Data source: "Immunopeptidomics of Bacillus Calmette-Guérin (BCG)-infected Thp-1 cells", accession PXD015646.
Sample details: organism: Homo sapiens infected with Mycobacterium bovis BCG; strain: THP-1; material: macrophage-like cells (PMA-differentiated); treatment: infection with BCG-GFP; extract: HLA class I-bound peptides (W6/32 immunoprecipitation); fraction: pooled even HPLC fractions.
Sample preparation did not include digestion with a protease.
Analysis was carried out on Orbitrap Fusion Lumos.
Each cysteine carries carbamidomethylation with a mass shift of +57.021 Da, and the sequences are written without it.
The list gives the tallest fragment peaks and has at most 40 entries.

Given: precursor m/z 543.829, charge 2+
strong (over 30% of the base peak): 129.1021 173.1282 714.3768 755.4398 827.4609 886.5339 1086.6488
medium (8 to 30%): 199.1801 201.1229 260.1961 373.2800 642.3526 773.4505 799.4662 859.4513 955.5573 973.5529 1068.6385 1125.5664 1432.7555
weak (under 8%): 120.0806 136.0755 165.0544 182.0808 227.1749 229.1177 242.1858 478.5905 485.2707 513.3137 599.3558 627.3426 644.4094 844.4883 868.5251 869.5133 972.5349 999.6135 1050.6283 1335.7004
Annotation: 260.1961 -> y2 | 373.2800 -> y3 | 644.4094 -> y5 | 773.4505 -> y6 | 886.5339 -> y7 | 999.6135 -> y8 | 201.1229 -> b2 | 599.3558 -> b5 | 714.3768 -> b6 | 827.4609 -> b7 | 955.5573 -> b8 | 242.1858 -> y2-H2O | 755.4398 -> y6-H2O | 868.5251 -> y7-H2O | 869.5133 -> y7-NH3 | 173.1282 -> a2 | 799.4662 -> a7 | 1086.6488 -> prec | 199.1801 -> int(LI-CO) | 227.1749 -> int(LI) | 229.1177 -> int(DL) | 513.3137 -> int(RDLK)
Leading candidate: SLIERDLKL
Confidence: high
Modified residues: none
Chemical formula: C48H87N13O15
Theoretical neutral mass: 1085.6445 Da
Bonds covered: 8 of 8
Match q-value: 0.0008
Protein match: Nucleolar pre-ribosomal-associated protein 1 (URB1, O60287)
Order not fixed by the main ion series: none